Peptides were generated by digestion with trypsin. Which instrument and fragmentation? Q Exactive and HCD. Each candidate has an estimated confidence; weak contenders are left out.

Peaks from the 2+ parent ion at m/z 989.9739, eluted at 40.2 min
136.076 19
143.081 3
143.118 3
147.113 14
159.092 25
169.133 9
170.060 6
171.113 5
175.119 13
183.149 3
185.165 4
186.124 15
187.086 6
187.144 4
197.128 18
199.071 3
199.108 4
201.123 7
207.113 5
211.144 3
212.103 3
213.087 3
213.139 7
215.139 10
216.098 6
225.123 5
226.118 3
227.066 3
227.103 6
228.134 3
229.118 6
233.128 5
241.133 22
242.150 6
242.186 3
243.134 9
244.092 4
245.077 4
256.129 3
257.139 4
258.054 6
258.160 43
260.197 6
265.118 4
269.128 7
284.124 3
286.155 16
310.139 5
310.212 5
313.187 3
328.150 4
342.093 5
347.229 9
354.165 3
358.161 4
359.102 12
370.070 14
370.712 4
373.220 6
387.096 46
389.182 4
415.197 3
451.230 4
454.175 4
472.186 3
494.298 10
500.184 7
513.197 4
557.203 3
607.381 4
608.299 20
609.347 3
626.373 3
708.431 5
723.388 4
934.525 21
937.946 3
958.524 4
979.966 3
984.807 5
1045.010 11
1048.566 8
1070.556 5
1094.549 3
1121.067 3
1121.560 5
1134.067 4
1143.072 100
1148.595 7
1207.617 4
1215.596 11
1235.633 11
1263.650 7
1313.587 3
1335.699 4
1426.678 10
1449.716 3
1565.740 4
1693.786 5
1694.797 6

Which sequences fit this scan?
1. WVEDDASQNPETLFSIK: firm, 99%

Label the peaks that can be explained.
y1 147.113
y2 260.197
y3 347.229
y4 494.298
y5 607.381
y6 708.431
y8 934.525
y9 1048.566
y11 1263.650
y13 1449.716
y15 1693.786
b2 286.155
b3 415.197
y2-H2O 242.186
a2 258.160
internal PET-H2O 310.139
internal PET 328.150
immonium W 159.092
y15 isotope 1694.797

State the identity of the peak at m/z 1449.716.
What appears at m/z 1449.716 is y13, namely the last 13 residues (DASQNPETLFSIK), charge 1+.

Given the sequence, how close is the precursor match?
Computed m/z 989.9733, giving +0.6 ppm error.

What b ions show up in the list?
b2 and b3.

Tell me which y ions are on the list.
y1, y2, y3, y4, y5, y6, y8, y9, y11, y13 and y15.